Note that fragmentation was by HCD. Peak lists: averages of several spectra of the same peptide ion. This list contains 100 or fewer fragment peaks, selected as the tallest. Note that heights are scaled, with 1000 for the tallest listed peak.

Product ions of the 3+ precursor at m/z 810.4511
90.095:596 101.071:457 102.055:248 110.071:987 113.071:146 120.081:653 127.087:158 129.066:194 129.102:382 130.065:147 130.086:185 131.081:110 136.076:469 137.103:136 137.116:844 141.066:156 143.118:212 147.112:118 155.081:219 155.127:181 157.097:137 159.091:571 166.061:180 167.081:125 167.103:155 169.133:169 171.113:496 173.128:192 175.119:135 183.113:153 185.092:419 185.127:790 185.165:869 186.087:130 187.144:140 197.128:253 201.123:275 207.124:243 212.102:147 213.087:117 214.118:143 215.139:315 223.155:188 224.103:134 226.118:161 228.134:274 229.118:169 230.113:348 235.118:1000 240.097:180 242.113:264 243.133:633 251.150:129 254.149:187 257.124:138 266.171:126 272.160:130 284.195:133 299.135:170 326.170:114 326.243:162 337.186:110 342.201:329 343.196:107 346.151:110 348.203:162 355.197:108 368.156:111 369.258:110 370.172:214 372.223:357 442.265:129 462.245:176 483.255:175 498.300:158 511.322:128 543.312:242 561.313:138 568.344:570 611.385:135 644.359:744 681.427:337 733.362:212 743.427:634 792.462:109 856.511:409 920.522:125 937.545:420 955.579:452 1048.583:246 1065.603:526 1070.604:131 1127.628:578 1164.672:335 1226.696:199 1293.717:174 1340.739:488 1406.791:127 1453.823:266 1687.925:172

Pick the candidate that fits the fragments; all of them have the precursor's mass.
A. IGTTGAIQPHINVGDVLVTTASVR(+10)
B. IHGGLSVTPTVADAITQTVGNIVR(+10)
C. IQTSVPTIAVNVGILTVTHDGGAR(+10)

A
Matched b and y ion counts: 16 for A, 5 for B and 4 for C.

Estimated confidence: almost certain
Fragment matches: 185.127 (y1 +R(+10)), 284.195 (y2 +V), 442.265 (y4 +AS), 543.312 (y5 +T), 644.359 (y6 +T), 743.427 (y7 +V), 856.511 (y8 +L), 955.579 (y9 +V), 1070.604 (y10 +D), 1127.628 (y11 +G), 1226.696 (y12 +V), 1340.739 (y13 +N), 1453.823 (y14 +I), 1687.925 (y16 +PH), 171.113 (b2 +IG), 272.160 (b3 +T), 254.149 (b3-H2O), 355.197 (b4-H2O), 483.255 (b6-H2O), 143.118 (a2), 212.102 (internal TGA-H2O), 230.113 (internal TGA), 343.196 (internal TGAI), 348.203 (internal PHI), 462.245 (internal PHIN), 561.313 (internal PHINV), 101.071 (Q immonium), 110.071 (H immonium)